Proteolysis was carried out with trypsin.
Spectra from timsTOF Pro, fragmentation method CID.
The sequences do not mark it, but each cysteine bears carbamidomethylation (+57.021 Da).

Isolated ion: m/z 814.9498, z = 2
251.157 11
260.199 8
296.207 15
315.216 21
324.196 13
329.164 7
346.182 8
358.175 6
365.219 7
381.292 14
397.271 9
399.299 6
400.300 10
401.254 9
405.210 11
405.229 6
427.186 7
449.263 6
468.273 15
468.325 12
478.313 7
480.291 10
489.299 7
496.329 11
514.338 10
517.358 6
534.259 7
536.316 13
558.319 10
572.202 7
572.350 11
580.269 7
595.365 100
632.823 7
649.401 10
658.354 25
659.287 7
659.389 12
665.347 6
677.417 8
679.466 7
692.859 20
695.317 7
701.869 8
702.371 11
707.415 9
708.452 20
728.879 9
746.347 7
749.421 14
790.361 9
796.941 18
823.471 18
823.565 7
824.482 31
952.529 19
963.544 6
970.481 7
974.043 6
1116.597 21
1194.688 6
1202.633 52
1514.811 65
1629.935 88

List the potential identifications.
ILSLSYEDLPTHLK
Chance of being right: 99%

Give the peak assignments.
- 595.365: y(5)
- 1202.633: y(10)
- 658.354: y(11)++
- 692.859: y(12)-H2O++
- 708.452: y(6)
- 952.529: y(8)
- 823.471: y(7)
- 749.421: y(13)-H2O++
- 659.389: b(6)-H2O
- 702.371: y(12)++ isotope
- 514.338: b(5)
- 480.291: y(4)-H2O
- 260.199: y(2)
- 701.869: y(12)++